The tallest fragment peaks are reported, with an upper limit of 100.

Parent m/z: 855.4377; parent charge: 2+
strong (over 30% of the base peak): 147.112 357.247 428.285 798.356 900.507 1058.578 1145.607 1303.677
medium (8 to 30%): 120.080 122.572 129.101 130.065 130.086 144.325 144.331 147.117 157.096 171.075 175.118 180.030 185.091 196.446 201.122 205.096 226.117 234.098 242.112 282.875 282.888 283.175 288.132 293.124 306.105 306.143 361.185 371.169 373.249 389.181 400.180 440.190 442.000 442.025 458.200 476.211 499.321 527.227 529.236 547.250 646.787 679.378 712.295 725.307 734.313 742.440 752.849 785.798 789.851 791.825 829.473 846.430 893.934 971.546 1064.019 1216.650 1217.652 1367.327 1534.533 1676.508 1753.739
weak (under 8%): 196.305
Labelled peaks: y1 +K 147.112, y3 +PI 357.247, y4 +A 428.285, y5 +A 499.321, y8 +TAA 742.440, y9 +S 829.473, y10 +A 900.507, y11 +A 971.546, y12 +S 1058.578, y13 +S 1145.607, y14 +A 1216.650, y15 +S 1303.677, b2 +FG 205.096, b3 +T 306.143, y1-H2O 129.101, y1-NH3 130.086, b3-H2O 288.132, b4-H2O 389.181, b5-H2O 476.211, b6-H2O 547.250, prec-H2O++ 846.430, imm F 120.080, y14 13C 1217.652
First choice: FGTTSASSAASTAAAAPIK (confidence 99%)
Modifications: none
Explained intensity: 47%
Bonds covered: 14 of 18
Taxon: Sparus aurata

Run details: This sample is of Sparus aurata origin. Sample conditions: material: skin mucus; treatment: hypoxia. Peptides were produced with trypsin as the protease. MS instrument: Q Exactive.